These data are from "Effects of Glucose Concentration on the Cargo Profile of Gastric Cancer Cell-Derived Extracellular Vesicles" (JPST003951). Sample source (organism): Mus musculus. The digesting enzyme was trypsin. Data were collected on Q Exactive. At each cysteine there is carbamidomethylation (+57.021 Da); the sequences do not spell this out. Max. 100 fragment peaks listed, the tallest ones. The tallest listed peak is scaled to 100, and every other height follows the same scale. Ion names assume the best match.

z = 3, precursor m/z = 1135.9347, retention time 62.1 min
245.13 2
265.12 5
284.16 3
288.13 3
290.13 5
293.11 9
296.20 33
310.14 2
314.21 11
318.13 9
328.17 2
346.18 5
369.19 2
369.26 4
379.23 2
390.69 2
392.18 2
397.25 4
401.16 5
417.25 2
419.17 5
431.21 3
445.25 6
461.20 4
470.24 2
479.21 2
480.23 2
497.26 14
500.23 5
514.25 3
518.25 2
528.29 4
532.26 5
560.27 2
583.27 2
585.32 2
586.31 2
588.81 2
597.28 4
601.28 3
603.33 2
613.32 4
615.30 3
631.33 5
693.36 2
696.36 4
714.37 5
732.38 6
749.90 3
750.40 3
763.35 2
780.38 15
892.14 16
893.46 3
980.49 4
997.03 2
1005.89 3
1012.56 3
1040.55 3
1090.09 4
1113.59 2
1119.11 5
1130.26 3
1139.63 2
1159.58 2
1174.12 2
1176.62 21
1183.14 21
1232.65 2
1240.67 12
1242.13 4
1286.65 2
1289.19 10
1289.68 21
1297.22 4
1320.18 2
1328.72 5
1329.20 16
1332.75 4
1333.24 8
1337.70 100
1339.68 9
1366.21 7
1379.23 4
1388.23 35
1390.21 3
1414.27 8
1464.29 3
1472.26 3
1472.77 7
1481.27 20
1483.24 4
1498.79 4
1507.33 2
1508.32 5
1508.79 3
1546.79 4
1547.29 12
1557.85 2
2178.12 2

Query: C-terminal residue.
Arginine [R].

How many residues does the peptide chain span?
A total of 31 residues.

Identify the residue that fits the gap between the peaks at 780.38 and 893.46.
The spacing of 113.08 matches leucine or isoleucine (L/I), whose residue mass is 113.08.

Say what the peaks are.
497.26 is y4, 780.38 is y7, 390.69 is y7++, 893.46 is y8, 980.49 is y9, 1176.62 is y11, 588.81 is y11++, 997.03 is y18++, 1040.55 is y19++, 1090.09 is y20++, 1139.63 is y21++, 1183.14 is y22++, 1337.70 is y25++, 1388.23 is y26++, 1481.27 is y27++, 1546.79 is y28++, 314.21 is b3, 445.25 is b4, 631.33 is b5, 732.38 is b6, 480.23 is y4-NH3, 763.35 is y7-NH3, 1159.58 is y11-NH3, 750.40 is y14-H2O++, 1174.12 is y22-H2O++, 1329.20 is y25-NH3++, 1379.23 is y26-H2O++, 1472.26 is y27-H2O++, 296.20 is b3-H2O, 613.32 is b5-H2O, 714.37 is b6-H2O, 417.25 is a4, 1130.26 is prec-NH3+++, 245.13 is internal IM, 284.16 is internal PVS, 288.13 is internal WT, 290.13 is internal MW-CO, 310.14 is internal PPD, 318.13 is internal MW, 328.17 is internal TIM-H2O, 346.18 is internal TIM, 397.25 is internal LPVS, 401.16 is internal MWT-H2O, 419.17 is internal MWT, 431.21 is internal IMW, 532.26 is internal TIMW, 1547.29 is y28++ 13C

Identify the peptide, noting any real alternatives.
VTIMWTPPDSVVSGYRVEVLPVSLPGEHGQR
Est. probability: 99%